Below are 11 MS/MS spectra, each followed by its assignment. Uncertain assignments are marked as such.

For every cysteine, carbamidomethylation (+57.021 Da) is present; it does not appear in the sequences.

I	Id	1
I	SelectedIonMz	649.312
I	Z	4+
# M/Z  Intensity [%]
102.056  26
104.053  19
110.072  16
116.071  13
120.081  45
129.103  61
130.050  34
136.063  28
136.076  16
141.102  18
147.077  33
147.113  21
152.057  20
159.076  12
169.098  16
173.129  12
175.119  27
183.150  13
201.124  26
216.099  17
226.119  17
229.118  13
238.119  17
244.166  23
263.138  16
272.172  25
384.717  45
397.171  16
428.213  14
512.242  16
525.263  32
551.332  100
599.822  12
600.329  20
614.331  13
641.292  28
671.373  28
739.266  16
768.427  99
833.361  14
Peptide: none found
Neutral mass: 2593.219 Da

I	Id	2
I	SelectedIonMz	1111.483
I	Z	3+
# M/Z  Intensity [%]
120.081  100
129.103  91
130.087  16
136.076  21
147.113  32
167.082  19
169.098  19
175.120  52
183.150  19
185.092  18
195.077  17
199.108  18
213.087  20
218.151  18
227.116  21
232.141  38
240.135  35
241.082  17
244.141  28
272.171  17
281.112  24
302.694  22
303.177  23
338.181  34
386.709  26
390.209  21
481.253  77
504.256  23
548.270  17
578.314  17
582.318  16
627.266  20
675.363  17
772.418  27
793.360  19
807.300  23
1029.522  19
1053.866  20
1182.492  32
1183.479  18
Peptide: no reliable match
Neutral mass: 3331.427 Da

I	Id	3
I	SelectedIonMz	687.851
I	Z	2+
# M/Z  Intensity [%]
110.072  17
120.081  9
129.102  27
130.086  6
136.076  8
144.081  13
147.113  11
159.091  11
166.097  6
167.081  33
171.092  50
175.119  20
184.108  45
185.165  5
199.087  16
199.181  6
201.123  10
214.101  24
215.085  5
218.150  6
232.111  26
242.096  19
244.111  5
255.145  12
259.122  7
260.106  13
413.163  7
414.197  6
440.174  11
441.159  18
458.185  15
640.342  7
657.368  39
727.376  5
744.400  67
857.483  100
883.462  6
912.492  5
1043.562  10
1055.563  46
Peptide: no reliable match
Neutral mass: 1373.687 Da

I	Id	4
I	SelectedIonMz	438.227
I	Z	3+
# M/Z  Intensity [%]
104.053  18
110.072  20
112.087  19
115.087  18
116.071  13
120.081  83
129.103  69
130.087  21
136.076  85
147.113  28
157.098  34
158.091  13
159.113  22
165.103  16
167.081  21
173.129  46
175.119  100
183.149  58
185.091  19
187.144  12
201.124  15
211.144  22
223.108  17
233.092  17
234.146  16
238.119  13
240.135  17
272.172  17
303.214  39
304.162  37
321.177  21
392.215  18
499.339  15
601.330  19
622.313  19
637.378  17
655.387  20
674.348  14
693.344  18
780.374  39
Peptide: no peptide assigned
Neutral mass: 1311.659 Da

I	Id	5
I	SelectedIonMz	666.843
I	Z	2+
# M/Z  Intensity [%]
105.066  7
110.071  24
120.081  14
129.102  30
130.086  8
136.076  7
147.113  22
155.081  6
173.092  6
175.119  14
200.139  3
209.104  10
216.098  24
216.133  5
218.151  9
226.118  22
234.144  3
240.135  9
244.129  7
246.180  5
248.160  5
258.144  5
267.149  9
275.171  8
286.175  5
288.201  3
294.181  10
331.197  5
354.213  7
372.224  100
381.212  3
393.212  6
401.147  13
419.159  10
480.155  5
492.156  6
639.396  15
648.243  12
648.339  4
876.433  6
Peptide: SQLQSQLDNATK (prob. 0.75)
Neutral mass: 1331.671 Da
Peaks accounted for: y1 (147.113), y2 (248.160), y8 (876.433), b2 (216.098), y1-H2O (129.102), y1-NH3 (130.086)

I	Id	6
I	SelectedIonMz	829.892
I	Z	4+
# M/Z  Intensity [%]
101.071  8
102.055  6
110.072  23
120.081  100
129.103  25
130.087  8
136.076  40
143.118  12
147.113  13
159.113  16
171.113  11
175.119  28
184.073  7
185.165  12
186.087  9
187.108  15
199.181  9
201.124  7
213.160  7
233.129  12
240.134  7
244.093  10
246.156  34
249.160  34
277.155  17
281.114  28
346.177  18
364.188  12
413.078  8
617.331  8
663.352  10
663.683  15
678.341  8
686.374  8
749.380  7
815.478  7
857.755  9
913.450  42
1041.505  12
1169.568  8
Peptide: no peptide assigned
Neutral mass: 3315.539 Da

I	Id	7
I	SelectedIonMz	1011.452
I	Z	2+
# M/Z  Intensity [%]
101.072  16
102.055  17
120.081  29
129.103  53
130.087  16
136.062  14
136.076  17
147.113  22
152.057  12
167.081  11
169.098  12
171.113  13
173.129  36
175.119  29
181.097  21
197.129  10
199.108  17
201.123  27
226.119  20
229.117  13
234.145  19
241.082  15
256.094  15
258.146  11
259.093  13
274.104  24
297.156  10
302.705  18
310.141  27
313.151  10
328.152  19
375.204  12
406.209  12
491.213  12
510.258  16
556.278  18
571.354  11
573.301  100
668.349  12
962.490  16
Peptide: no peptide assigned
Neutral mass: 2020.889 Da

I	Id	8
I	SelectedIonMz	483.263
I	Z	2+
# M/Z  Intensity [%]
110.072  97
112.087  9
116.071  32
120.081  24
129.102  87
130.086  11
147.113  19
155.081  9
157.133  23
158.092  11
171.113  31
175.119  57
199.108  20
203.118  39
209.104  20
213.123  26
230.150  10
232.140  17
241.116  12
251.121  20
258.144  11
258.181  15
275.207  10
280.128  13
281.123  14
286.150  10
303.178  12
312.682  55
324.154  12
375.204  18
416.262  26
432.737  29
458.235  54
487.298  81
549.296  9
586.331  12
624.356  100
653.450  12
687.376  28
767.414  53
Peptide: TTTRPAYR (prob. 0.45) or YNKTRAGR (prob. 0.05) or TTTRTVMR (prob. 0.05)
Neutral mass: 964.511 Da
Peaks accounted for, taking the likeliest candidate: y1 (175.119), y7 2+ (432.737), y1-NH3 (158.092), imm(R-NH3) (112.087)

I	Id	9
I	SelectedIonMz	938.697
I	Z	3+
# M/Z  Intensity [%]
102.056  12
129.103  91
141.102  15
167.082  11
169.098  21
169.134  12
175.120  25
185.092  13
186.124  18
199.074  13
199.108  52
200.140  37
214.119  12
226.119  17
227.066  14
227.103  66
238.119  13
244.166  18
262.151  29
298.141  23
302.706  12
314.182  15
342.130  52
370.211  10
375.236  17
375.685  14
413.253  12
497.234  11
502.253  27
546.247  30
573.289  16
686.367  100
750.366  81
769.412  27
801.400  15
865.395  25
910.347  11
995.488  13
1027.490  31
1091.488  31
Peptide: no reliable match
Neutral mass: 2813.069 Da

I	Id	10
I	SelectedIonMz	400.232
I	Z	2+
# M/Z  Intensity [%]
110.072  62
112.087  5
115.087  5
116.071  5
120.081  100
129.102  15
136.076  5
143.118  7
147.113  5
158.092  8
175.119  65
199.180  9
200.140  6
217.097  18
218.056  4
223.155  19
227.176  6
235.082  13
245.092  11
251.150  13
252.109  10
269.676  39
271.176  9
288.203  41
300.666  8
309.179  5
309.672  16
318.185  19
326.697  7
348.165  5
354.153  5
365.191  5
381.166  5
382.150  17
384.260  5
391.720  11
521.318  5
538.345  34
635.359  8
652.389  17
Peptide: not identified
Neutral mass: 798.449 Da

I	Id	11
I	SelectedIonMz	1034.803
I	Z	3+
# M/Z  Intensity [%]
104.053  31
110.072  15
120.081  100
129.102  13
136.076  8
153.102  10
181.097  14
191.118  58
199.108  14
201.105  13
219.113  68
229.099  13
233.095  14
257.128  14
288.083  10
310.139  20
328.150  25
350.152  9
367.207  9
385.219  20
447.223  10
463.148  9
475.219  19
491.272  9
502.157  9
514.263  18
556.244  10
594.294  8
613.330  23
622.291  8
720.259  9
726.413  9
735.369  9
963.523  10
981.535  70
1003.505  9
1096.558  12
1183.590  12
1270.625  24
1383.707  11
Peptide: none found
Neutral mass: 3101.387 Da

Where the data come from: Sampled organism(s): Neurospora crassa. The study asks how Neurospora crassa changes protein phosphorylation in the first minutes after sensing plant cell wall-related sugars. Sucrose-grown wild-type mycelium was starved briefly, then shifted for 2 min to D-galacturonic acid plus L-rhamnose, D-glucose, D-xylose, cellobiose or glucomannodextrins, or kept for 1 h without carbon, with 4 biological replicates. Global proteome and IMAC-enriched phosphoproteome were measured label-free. Proteins were cut into peptides with trypsin. Acquisition was done on Q Exactive.